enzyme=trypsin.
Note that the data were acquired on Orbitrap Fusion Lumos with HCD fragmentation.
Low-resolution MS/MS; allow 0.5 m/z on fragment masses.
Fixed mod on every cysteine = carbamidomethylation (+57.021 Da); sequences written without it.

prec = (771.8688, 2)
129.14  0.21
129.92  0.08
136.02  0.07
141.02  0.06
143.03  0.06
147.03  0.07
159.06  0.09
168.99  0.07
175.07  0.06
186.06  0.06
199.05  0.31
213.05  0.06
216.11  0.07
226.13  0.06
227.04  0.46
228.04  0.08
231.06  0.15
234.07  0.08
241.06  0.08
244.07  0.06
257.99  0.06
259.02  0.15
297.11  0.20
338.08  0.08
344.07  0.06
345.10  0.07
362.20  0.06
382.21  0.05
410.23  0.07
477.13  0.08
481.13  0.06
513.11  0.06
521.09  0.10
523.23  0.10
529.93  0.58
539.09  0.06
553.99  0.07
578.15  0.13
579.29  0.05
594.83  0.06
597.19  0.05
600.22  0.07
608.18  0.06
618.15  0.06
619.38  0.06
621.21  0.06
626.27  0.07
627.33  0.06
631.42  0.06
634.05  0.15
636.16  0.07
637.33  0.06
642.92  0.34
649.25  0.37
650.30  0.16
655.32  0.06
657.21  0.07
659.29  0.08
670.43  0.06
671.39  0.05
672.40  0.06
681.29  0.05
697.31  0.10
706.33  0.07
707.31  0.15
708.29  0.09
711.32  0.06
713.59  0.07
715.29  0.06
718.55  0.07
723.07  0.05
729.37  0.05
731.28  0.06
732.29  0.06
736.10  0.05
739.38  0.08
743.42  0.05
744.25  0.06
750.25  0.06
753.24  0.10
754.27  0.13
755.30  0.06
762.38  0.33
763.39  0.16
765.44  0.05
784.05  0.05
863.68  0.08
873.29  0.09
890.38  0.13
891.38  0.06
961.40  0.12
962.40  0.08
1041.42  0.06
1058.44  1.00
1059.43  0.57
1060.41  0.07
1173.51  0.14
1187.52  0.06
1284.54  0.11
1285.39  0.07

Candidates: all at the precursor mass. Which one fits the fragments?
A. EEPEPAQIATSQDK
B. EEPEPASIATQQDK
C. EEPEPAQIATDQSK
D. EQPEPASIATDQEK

Select C (EEPEPAQIATDQSK). b and y ions matched in the spectrum: 15 for A, 12 for B, 17 for C and 11 for D.

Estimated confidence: 0.99
Annotated peaks: y1 at 147.03 | y2 at 234.07 | y3 at 362.20 | y4 at 477.13 | y5 at 578.15 | y6 at 649.25 | y7 at 762.38 | y8 at 890.38 | y9 at 961.40 | y9++ at 481.13 | y10 at 1058.44 | y10++ at 529.93 | y11 at 1187.52 | y12 at 1284.54 | y12++ at 642.92 | y13++ at 707.31 | b2 at 259.02 | y2-H2O at 216.11 | y3-H2O at 344.07 | y3-NH3 at 345.10 | y7-H2O at 744.25 | y8-NH3 at 873.29 | y10-NH3 at 1041.42 | b2-H2O at 241.06 | b3-H2O at 338.08 | a2 at 231.06 | a7 at 753.24 | y5 isotope at 579.29 | y6 isotope at 650.30 | y7 isotope at 763.39 | y8 isotope at 891.38 | y9 isotope at 962.40 | y10 isotope at 1059.43 | y12 isotope at 1285.39